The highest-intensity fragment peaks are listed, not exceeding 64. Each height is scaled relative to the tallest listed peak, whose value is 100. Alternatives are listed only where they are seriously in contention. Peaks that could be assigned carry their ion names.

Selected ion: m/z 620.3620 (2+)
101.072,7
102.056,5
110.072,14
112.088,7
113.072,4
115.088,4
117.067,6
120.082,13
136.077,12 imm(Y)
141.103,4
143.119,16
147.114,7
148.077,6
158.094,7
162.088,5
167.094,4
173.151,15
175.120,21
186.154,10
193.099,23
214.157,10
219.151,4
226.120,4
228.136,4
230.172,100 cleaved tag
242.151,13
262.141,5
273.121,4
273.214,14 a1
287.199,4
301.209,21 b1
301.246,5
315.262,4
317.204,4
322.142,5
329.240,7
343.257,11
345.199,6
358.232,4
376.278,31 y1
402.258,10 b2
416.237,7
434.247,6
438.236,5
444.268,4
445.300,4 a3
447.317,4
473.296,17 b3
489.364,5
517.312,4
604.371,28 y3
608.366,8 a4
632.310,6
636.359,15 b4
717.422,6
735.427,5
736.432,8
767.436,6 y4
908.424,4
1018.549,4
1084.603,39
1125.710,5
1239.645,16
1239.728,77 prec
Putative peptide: [+229.1629]-ATAYPMK[+229.1629]
Match confidence: 95%
Close rivals: n/a
Formula: C51[13C]8H96N10[15N]2O14S
Calculated monoisotopic mass: 1238.7099 Da
Mass error: -0.3 ppm
Matched intensity: 46%
Cleavages seen: 5 of 6
Protein match: Alpha/beta hydrolase (H16_A1312, Q0KC19)
Residues: 122-128
Protein's organism: Cupriavidus necator

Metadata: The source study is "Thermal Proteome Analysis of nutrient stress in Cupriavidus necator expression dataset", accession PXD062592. Sampled organism(s): Cupriavidus necator H16. The peptides result from digestion with trypsin. MS instrument: Q Exactive. Fragment peaks have been charge-reduced to 1+ wherever their charge could be determined.